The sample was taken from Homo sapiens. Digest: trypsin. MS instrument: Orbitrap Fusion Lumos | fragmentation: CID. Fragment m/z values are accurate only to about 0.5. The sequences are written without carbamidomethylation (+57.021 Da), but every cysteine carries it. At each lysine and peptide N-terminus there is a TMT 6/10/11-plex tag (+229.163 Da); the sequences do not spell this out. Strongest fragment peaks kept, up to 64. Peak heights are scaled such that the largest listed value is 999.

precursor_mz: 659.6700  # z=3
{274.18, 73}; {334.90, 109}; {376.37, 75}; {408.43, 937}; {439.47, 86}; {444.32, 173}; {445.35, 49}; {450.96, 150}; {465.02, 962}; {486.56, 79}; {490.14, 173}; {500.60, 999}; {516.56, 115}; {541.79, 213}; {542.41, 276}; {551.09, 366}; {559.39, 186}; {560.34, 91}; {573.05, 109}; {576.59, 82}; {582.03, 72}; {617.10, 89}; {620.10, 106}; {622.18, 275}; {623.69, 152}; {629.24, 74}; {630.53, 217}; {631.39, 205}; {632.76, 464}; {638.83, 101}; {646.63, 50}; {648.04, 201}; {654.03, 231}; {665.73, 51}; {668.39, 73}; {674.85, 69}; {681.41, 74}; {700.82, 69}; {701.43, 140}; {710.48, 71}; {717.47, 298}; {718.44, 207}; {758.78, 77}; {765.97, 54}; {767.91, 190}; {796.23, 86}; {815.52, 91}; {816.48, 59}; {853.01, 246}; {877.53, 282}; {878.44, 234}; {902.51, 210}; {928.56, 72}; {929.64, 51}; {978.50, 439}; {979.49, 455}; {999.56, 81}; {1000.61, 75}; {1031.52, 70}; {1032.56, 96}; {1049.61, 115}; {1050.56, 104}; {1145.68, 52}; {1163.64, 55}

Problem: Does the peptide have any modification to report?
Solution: Yes, specifically oxidation on M5.

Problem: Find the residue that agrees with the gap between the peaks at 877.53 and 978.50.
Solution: A gap of 100.97 fits threonine (T), residue mass 101.05.

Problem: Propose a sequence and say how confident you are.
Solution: HMGLM[Oxidation]LATCSADGIVR (90%); HM[Oxidation]GLMLATCSADGIVR (10%)

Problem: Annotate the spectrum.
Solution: y2 at 274.18, b4++ at 334.90, b5++ at 408.43, y8++ at 439.47, y4 at 444.32, y4 isotope at 445.35, b6++ at 465.02, y9++ at 490.14, b7++ at 500.60, b8++ at 551.09, y5 at 559.39, y5 isotope at 560.34, y11-H2O++ at 573.05, y11++ at 582.03, y6 at 630.53, parent-H2O+++ at 654.03, b4 at 668.39, y7 at 717.47, b13++ at 796.23, b5 at 815.52, b5 isotope at 816.48, y8 at 877.53, b6 at 928.56, b6 isotope at 929.64, y9 at 978.50, b7 at 999.56, y10-H2O at 1031.52, y10-NH3 at 1032.56, y10 at 1049.61, y11-NH3 at 1145.68

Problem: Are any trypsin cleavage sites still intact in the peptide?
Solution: Missed cleavages: none.

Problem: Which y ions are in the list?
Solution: y2, y4, y5, y6, y7, y8, y9, y10 and y11.

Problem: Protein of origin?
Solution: Nucleoporin SEH1 (SEH1L, Q96EE3), residues 125 to 140.

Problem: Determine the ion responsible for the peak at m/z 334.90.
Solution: m/z 334.90 = b4++; the first 4 residues (HMGL), charge 2+.